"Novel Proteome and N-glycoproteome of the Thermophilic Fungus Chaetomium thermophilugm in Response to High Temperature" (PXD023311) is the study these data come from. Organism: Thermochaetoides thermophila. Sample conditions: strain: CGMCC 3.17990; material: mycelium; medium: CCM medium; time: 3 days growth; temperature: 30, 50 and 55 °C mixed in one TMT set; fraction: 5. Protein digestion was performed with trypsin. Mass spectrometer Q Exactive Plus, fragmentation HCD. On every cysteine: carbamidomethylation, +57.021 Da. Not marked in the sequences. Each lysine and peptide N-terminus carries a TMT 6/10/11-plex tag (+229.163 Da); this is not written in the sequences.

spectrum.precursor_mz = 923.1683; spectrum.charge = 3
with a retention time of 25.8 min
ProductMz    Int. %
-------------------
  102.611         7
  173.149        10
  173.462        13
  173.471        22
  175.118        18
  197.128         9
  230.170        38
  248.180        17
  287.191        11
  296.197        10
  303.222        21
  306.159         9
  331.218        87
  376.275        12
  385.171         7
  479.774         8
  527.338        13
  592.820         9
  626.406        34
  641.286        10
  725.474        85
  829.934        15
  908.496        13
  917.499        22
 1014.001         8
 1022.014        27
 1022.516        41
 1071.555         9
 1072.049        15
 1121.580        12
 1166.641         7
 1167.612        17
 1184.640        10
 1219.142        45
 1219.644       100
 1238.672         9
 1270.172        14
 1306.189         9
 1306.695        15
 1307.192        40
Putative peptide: TPVVVPGTEGAQFAPEVQATIDRR
Conf.: 0.90
Chemical formula: C119[13C]4H200N33[15N]O38
Monoisotopic mass: 2766.4867 Da
Explained intensity: 73%
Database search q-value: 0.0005
Source protein: Fe2OG dioxygenase domain-containing protein (CTHT_0047190, G0S9U3)
Position in protein: 137-160
Protein's organism: Chaetomium thermophilum
Measured neutral mass: 2766.483 Da
Stretches of unproven order: P2-V3, P6-E9, G10-A14, P15-E16, V17-R23
Labelled peaks: 175.118 y1, 197.128 internal-PV, 230.170 whole tag, 296.197 internal-PVV, 303.222 a1, 331.218 b1, 385.171 internal-PGTE, 479.774 y8²⁺, 527.338 b3, 592.820 y10²⁺, 626.406 b4, 725.474 b5, 829.934 y15²⁺, 917.499 precursor-NH3³⁺, 1022.014 y19²⁺, 1022.516 y19²⁺ isotope, 1071.555 y20²⁺, 1072.049 y20²⁺ isotope, 1167.612 y10-NH3, 1184.640 y10, 1219.142 y23²⁺, 1219.644 y23²⁺ isotope